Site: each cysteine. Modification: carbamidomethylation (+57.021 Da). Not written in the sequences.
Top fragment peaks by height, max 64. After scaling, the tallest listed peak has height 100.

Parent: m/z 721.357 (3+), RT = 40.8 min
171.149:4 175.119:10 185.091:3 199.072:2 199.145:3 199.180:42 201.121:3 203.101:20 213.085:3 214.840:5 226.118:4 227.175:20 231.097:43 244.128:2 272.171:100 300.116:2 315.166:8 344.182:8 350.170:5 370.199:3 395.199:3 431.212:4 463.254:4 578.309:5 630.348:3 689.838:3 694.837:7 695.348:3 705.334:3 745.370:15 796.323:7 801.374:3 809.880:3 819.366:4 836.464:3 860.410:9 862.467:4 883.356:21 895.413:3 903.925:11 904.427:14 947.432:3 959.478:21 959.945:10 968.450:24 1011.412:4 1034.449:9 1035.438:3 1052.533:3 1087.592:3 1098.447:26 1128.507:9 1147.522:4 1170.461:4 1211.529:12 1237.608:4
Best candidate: LIESTETGEDKPCSNIAGIK, 90%
Elemental formula: C90H152N24O35S; Explained intensity: 31%; Bond coverage: 7 of 19; Protein match: KIF-binding protein (A0A7M7R0E5); Protein positions: 316-335; Organism: Nasonia vitripennis; Neutral mass: 2161.049 Da
Ion assignments: 1087.592 y10; 694.837 y13 2+; 745.370 y14 2+; 809.880 y15 2+; 860.410 y16 2+; 903.925 y17 2+; 968.450 y18 2+; 227.175 b2; 801.374 y15-NH3 2+; 895.413 y17-NH3 2+; 959.945 y18-NH3 2+; 199.180 a2; 315.166 internal SNI; 904.427 y17 2+ 13C
Probably co-isolated: TELSQSDM[+15.9949]FDPR, 2+, precursor 721.31. Ions: 175.119 y1; 231.097 b2; 272.171 y2; 344.182 b3; 431.212 b4; 796.323 y6; 883.356 y7; 1011.412 y8; 1098.447 y9; 1170.461 b10; 1211.529 y10

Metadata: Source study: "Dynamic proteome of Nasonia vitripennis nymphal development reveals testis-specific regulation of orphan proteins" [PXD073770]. The sample material stems from Nasonia vitripennis. The peptides result from digestion with trypsin. Instrument for these spectra: Q Exactive HF.